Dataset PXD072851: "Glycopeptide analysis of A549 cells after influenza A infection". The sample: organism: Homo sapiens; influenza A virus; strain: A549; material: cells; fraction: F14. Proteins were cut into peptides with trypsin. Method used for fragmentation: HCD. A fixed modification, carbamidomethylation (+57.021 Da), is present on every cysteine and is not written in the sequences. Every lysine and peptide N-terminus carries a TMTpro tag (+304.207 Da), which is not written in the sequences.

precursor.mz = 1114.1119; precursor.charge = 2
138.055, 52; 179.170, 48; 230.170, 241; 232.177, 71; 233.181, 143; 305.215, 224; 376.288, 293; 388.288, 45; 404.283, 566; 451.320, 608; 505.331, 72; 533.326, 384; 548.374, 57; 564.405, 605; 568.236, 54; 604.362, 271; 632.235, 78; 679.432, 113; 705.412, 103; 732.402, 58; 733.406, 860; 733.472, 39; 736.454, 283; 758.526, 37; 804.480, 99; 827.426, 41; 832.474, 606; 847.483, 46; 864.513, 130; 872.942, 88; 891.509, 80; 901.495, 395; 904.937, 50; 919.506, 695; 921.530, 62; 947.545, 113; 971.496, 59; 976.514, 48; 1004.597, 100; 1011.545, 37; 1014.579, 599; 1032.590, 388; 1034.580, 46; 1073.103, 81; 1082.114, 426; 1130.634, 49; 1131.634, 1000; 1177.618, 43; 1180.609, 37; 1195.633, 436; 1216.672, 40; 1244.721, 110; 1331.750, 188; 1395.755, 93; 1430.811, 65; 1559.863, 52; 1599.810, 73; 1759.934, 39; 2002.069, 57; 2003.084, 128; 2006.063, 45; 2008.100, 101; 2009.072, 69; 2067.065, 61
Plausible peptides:
1) VEAEVSLPSM[Oxidation]QGDLK, almost certain, 99%
PTMs: oxidation on M10
Precursor error: +1.3 ppm
Explained intensity: 85%
Backbone bonds with an ion: 13 of 14
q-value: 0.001
Protein: Protein AHNAK2 (AHNAK2, Q8IVF2)
Observed mass: 2226.209 Da
Residues whose order the peaks leave open: P8-S9
Peak annotations:
451.320 → y1 +K
564.405 → y2 +L
679.432 → y3 +D
736.454 → y4 +G
864.513 → y5 +Q
1011.545 → y6 +M[Oxidation]
1195.633 → y8 +PS
1395.755 → y10 +SL
404.283 → b1 +V
533.326 → b2 +E
604.362 → b3 +A
733.406 → b4 +E
832.474 → b5 +V
919.506 → b6 +S
1032.590 → b7 +L
1216.672 → b9 +PS
847.483 → y5-NH3
947.545 → y6-CH4SO
1034.580 → y7-CH4SO
1131.634 → y8-CH4SO
1177.618 → y8-H2O
1244.721 → y9-CH4SO
1331.750 → y10-CH4SO
1430.811 → y11-CH4SO
1559.863 → y12-CH4SO
1759.934 → y14-CH4SO
901.495 → b6-H2O
1014.579 → b7-H2O
1599.810 → b13-CH4SO
376.288 → a1
505.331 → a2
705.412 → a4
804.480 → a5
891.509 → a6
1004.597 → a7
1082.114 → parent-CH4SO++
632.235 → PSM[Oxidation]QGD internal
305.215 → intact tag